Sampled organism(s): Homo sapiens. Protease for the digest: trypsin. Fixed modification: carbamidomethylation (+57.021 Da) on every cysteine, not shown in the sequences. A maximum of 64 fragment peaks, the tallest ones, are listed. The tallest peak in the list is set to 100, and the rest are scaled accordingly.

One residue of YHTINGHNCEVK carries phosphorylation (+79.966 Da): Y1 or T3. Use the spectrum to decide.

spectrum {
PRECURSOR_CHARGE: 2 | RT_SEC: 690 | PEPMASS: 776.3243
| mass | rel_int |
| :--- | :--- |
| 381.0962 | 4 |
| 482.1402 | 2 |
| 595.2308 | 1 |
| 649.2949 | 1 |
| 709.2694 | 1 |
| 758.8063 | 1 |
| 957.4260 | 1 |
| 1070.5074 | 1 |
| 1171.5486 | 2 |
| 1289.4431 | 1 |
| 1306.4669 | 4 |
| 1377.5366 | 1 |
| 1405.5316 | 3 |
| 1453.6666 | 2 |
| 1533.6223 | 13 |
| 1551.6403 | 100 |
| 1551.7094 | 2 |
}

The modification is located at Y1, i.e. Y(ph)HTINGHNCEVK. Checked against b2 at 381.0962 and y10 at 1171.5486: Y1 fits, no fit for T3.

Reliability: 99%
Fragment assignments: 381.0962 b2 | 482.1402 b3 | 595.2308 b4 | 649.2949 y5 | 709.2694 b5 | 957.4260 y8 | 1070.5074 y9 | 1171.5486 y10 | 1289.4431 b10-NH3 | 1306.4669 b10 | 1377.5366 a11 | 1405.5316 b11 | 1551.6403 p